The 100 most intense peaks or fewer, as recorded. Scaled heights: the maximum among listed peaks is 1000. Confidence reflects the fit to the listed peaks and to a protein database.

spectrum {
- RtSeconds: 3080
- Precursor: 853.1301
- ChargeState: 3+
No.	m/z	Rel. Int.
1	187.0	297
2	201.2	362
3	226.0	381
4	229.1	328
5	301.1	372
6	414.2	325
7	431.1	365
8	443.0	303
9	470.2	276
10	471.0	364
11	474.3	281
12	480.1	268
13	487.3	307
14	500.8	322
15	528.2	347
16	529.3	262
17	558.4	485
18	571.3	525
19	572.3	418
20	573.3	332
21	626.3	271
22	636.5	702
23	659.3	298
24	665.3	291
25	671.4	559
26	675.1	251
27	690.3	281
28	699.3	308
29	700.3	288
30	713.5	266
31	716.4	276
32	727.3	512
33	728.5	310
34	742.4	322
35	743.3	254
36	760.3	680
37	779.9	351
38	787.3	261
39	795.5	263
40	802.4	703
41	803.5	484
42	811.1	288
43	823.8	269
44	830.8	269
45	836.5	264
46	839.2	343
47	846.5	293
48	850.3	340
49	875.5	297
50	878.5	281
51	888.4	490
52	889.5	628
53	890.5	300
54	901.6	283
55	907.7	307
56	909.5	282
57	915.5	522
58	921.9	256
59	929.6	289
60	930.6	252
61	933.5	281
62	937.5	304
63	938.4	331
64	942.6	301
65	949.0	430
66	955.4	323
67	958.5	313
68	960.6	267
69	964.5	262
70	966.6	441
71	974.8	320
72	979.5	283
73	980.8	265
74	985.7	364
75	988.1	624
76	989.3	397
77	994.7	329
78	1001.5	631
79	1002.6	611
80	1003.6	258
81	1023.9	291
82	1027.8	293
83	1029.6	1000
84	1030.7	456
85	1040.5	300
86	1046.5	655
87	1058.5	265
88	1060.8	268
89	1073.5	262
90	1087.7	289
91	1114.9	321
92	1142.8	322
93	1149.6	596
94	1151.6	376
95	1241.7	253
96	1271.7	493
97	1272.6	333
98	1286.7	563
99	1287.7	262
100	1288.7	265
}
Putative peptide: KGSEVILSSGAIGSPQMLMLSGIGPK
Chance of being right: 0.99
Modifications: none | Theoretical neutral mass: 2556.3655 Da | Error: +1.1 ppm | Intensity explained: 18% | Backbone bonds with an ion: 10 of 25 | Measured neutral mass: 2556.368 Da | Residues the ladder does not order: K1-L7, S8-G10, A11-S14, P15-Q16, S21-G22, G24-K26
Ion assignments: 301.1 is y3, 414.2 is y4, 558.4 is y6, 671.4 is y7, 802.4 is y8, 915.5 is y9, 1046.5 is y10, 1271.7 is y12, 727.3 is b7, 958.5 is b10, 1286.7 is b14, 878.5 is b18++, 728.5 is b7 iso1, 1272.6 is y12 iso1, 1287.7 is b14 iso1

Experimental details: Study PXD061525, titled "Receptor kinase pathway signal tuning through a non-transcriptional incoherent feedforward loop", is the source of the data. Derived from Arabidopsis thaliana. The proteins were cleaved with trypsin. Analysis was carried out on Orbitrap Fusion. Fragment masses are of low resolution, good to about 0.5 m/z.